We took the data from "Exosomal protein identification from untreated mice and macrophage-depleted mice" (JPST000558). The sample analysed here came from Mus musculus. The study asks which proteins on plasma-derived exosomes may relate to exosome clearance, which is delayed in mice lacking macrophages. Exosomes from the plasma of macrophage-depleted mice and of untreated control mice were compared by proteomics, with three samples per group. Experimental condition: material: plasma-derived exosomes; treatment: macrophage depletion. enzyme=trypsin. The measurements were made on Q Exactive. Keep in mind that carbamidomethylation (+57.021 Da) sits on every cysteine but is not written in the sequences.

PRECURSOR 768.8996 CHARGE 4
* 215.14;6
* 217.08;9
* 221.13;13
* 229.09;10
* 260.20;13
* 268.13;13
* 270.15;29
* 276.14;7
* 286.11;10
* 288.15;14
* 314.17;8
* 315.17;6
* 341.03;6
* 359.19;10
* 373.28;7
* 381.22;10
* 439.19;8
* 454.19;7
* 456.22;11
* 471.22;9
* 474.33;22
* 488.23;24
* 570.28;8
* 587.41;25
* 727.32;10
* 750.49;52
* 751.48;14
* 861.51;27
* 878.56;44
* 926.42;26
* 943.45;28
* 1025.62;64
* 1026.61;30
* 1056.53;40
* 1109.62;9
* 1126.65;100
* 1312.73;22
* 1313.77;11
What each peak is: 1126.65 y9; 1056.53 b10; 270.15 b3-18; 943.45 b9; 861.51 y7-17; 926.42 b9-17; 587.41 y5; 488.23 b5; 1312.73 y11; 474.33 y4; 288.15 b3; 260.20 y2; 456.22 LNNN internal; 229.09 NN internal; 359.19 b4; 217.08 DT internal; 1109.62 y9-17; 439.19 FQY internal; 276.14 FQ internal; 373.28 y3; 215.14 LT internal
Call: SSIAELNNNIQSVSDTSSVTFQYLTLLK
Confidence: fairly confident, 90%
Could also be: none found
Formula: C134H218N34O48 | Calculated monoisotopic mass: 3071.5663 Da | Error: +1.0 ppm | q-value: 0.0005 | From protein: Fibrinogen beta chain (Fgb, Q8K0E8) | Observed mass: 3071.569 Da